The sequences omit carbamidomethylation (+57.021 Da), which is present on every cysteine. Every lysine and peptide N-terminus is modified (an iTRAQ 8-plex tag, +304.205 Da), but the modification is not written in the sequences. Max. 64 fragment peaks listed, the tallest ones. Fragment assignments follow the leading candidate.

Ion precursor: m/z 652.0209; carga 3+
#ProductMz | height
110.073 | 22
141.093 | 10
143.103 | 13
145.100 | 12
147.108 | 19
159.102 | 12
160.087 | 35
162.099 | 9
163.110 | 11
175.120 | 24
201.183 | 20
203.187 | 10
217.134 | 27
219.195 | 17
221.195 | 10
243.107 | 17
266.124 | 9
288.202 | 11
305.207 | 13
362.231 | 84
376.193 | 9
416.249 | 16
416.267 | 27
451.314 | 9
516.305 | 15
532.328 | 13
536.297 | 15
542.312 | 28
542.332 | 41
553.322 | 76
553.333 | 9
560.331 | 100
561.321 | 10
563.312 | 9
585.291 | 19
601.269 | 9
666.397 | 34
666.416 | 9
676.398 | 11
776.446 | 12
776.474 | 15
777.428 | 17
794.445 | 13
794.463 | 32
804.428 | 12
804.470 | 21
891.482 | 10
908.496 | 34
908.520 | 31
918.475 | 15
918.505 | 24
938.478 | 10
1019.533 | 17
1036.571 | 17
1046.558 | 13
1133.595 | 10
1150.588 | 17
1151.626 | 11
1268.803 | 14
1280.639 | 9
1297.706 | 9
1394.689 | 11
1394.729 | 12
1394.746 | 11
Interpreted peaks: 175.120 y1 +R, 288.202 y2 +L, 416.267 y3 +Q, 553.322 y4 +H, 666.397 y5 +L, 794.463 y6 +Q, 908.496 y7 +N, 1036.571 y8 +Q, 1150.588 y9 +N, 1394.729 y11 +PF, 362.231 b1 +G, 560.331 b3 +PT, 804.470 b5 +PF, 918.505 b6 +N, 1046.558 b7 +Q, 536.297 y4-NH3, 777.428 y6-NH3, 891.482 y7-NH3, 1019.533 y8-NH3, 1133.595 y9-NH3, 1280.639 y10-NH3, 542.332 b3-H2O, 243.107 NQ internal, 266.124 HQ internal, 601.269 PFNQN internal, 110.073 imm H
Call: GPTPFNQNQLHQLR [99%]
PTMs: only the fixed ones
Molecular formula: C79[13C]7H136N27[15N]O24
Calculated mass: 1953.0487 Da
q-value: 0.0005
Protein: SWI/SNF-related matrix-associated actin-dependent regulator of chromatin subfamily A member 4 (Smarca4, Q3TKT4)
Protein's organism: Mus musculus
Measured neutral mass: 1953.041 Da

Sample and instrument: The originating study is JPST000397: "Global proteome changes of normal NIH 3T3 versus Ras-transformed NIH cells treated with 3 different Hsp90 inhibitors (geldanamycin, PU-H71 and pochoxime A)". This sample is of Mus musculus origin. Experimental condition: material: cultured fibroblast cells; time: 24 h treatment; medium: DMEM with 10% fetal bovine serum; mixed in run: normal NIH-3T3 and Ras-transformed NIH-3T3 cells treated with vehicle (DMSO), geldanamycin, PU-H71 or pochoxime A. Proteolysis: trypsin. The spectra were recorded on TripleTOF 5600.